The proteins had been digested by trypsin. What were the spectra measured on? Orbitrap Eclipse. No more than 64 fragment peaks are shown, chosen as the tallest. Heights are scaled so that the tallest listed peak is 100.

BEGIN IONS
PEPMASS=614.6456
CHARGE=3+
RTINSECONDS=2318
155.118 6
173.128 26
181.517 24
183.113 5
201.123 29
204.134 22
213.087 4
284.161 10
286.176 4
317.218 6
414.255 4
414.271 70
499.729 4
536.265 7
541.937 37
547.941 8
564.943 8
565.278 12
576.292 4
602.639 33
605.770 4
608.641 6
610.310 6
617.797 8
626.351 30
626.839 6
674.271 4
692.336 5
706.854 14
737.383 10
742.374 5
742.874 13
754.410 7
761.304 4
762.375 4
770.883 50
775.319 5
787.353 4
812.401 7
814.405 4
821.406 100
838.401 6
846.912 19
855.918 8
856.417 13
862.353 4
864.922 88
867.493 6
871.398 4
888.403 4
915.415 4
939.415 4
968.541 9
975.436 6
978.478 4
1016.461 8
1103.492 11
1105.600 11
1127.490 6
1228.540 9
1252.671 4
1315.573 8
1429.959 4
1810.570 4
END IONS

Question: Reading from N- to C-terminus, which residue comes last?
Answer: Lysine (K).

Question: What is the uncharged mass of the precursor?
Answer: That works out to 1840.915 Da: (m/z − 1.00728) × 3.

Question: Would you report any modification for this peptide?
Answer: Yes, carbamidomethylation on C6.

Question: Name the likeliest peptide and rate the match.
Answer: ISTGAC(+57.02)FHTIQPDPLGK
Estimated confidence: near certain

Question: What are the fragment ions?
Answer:
a2 173.128
b2-H2O 183.113
b2 201.123
y2 204.134
internal PD 213.087
b3-H2O 284.161
y3 317.218
y4 414.271
y15+++ 547.941
precursor-H2O+++ 608.641
y6 626.351
y11++ 626.839
y12++ 706.854
y7-NH3 737.383
y13++ 742.374
y7 754.410
y14-NH3++ 762.375
y14++ 770.883
y15-H2O++ 812.401
y15++ 821.406
y16-H2O++ 855.918
y16-NH3++ 856.417
y16++ 864.922
y8 867.493
y9 968.541
b9 975.436
y10 1105.600
y11 1252.671